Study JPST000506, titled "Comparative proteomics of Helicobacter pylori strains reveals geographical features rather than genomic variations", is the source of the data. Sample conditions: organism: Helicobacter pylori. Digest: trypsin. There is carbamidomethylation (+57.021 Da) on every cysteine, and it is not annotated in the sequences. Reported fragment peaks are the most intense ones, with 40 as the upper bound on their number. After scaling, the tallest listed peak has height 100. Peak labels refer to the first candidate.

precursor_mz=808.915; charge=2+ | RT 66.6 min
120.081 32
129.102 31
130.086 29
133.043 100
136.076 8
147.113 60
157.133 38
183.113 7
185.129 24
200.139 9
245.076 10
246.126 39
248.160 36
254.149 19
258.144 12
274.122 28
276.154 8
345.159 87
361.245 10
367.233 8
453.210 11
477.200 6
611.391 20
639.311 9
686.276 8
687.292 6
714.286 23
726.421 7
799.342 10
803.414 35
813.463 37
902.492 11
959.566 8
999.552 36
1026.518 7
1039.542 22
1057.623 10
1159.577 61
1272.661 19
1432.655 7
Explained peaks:
y1 +K	147.113
y2 +T	248.160
y3 +I	361.245
y5 +HL	611.391
y6 +D	726.421
y9 +SVS	999.552
y10 +C	1159.577
y11 +L	1272.661
b2 +AL	185.129
b3 +C	345.159
y1-H2O	129.102
y1-NH3	130.086
b6-H2O	687.292
a2	157.133
LC-CO internal	246.126
LC internal	274.122
SDHL internal	453.210
imm. C(cam)	133.043
Match: ALCLCSVSDHLITK [90%]
Molecular formula: C68H117N19O22S2
Bonds covered: 9 of 13
Neutral mass: 1615.815 Da
Order not fixed by the main ion series: A1-L2, S6-S8, H10-L11